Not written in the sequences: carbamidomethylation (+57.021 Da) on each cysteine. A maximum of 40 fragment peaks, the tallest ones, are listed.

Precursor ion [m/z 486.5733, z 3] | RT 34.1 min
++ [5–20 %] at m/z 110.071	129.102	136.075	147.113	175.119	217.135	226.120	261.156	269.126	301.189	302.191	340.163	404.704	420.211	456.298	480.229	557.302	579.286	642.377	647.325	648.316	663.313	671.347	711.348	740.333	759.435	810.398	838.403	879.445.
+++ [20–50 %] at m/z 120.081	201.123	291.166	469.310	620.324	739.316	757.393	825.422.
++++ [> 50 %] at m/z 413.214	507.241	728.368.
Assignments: y1 +K 147.113, y3 +SG 291.166, y4 +E 420.211, y5 +S 507.241, y6 +I 620.324, b4 480.229, b5 +V 579.286, b6 +C 739.316, b7 +V 838.403, y1-H2O 129.102, a2 201.123, a7 810.398, imm(H) 110.071
Top hit: DLNHVCVISESGK
ID confidence: confident, 99%
Mods: only the fixed ones
Molecular formula: C60H100N18O22S
Error: +0.0 ppm
Backbone bonds with an ion: 8 of 12
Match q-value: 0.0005
Observed mass: 1456.698 Da
Order not shown by the fragments: D1-H4, S11-G12

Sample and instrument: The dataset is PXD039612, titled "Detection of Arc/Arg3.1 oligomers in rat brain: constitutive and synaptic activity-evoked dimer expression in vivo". Sample species: Rattus norvegicus. Cleavage enzyme: trypsin. Which instrument and fragmentation? Orbitrap Exploris 480 and HCD.